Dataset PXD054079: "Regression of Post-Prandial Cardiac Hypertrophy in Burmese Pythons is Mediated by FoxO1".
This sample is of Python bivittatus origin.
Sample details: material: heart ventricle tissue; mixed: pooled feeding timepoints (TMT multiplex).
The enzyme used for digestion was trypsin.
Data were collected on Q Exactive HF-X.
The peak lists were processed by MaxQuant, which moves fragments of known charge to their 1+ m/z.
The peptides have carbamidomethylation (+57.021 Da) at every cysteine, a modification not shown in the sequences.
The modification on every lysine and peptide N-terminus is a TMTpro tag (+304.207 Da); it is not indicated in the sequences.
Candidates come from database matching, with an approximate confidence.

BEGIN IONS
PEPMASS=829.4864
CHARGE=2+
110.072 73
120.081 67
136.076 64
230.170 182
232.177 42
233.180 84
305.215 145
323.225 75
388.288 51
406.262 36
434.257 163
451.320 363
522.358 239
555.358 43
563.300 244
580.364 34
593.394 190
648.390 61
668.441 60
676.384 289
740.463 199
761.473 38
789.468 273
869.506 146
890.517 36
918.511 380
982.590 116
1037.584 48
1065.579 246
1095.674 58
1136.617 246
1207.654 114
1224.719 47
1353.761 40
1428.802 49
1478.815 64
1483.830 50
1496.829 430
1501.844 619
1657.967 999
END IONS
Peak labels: 451.320 y1, 522.358 y2, 593.394 y3, 740.463 y4, 869.506 y5, 982.590 y6, 1095.674 y7, 1224.719 y8, 434.257 b1, 563.300 b2, 676.384 b3, 789.468 b4, 918.511 b5, 1065.579 b6, 1136.617 b7, 1207.654 b8, 406.262 a1, 648.390 a3, 761.473 a4, 890.517 a5, 1037.584 a6, 1657.967 parent, 120.081 imm F, 305.215 tag ion
Candidates, best first:
#1 EELLEFAAK (99%)
PTMs: only the fixed ones; Calculated monoisotopic mass: 1656.9584 Da; Error: -0.1 ppm; Explained intensity: 71%; Backbone bonds with an ion: 8 of 8; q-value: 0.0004; Source protein: RING-type E3 ubiquitin transferase (TRIM25, A0A9F5INY1); Protein positions: 459-467; Species: Python bivittatus; Precursor neutral mass: 1656.958 Da; Residues whose order the peaks leave open: none